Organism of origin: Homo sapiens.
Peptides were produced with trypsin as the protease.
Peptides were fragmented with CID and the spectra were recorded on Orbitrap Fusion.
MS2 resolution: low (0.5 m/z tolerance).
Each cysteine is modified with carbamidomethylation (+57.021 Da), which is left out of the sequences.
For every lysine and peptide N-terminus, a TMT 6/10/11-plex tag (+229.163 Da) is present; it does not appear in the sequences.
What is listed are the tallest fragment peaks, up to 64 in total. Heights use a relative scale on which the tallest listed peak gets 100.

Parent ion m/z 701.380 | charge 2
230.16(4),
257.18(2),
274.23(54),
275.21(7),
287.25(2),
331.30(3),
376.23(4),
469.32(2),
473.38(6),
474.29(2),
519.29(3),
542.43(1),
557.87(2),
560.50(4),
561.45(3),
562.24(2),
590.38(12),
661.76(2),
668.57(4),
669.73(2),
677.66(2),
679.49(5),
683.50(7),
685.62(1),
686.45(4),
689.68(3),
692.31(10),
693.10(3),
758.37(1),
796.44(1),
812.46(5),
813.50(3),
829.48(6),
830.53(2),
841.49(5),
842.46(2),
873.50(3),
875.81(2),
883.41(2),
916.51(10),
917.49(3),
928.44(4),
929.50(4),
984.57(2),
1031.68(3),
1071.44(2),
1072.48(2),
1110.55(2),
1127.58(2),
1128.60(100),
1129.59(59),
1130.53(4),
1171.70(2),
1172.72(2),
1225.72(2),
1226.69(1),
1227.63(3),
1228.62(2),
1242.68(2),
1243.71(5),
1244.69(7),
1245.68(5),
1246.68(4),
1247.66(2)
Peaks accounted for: y2 +VR at 274.23; y8 at 812.46; y9 +A at 883.41; b1 +T at 331.30; b3 +ST at 519.29; b4 +A at 590.38; b7 +PAA at 829.48; b8 +S at 916.51; b10 +PN(deam) at 1128.60; b11 +V at 1227.63; b10-H2O at 1110.55; prec-H2O^2+ at 692.31; y8 M+1 at 813.50; b7 M+1 at 830.53; b8 M+1 at 917.49; b10 M+1 at 1129.59; b11 M+1 at 1228.62
Peptide: TSTAPAASPN(deam)VR
Reliability: 99%
Modifications: deamidation on N10 | Elemental formula: C56[13C]4H101N16[15N]O21 | Calculated mass: 1400.7462 Da | Intensity explained: 66% | Bonds covered: 7 of 11 | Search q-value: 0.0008 | Protein: Pyruvate carboxylase, mitochondrial (PC, P11498) | Position in protein: 19-30 | Observed mass: 1400.745 Da | Order taken from the database: S2-T3, P5-A7, P9-N10